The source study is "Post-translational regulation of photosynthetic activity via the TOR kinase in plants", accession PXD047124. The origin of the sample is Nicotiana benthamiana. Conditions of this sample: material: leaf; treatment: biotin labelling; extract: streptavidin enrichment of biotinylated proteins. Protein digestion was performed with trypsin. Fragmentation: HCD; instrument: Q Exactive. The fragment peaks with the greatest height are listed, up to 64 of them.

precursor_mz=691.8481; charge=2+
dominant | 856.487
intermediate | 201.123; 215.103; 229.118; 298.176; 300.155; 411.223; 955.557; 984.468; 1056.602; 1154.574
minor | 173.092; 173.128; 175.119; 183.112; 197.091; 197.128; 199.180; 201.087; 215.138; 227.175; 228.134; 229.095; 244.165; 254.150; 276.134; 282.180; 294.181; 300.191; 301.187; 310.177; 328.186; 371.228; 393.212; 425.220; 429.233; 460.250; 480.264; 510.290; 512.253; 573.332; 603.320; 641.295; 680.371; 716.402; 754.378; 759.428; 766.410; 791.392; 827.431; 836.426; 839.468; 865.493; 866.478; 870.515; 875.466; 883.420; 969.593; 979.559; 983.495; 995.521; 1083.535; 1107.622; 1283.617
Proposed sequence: VEAVTELESMFK
Confidence: very high, 99%
Next best: none in contention
Elemental formula: C61H99N13O21S
Theoretical neutral mass: 1381.6799 Da
Bonds covered: 10 of 11
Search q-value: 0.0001
Peak identities: 229.118 -> b2+, 984.468 -> y8+, 201.123 -> a2+, 300.155 -> b3+, 1154.574 -> y10+, 1083.535 -> y9+, 512.253 -> y4+, 883.420 -> y7+, 754.378 -> y6+, 294.181 -> y2+, 641.295 -> y5+, 425.220 -> y3+, 1283.617 -> y11+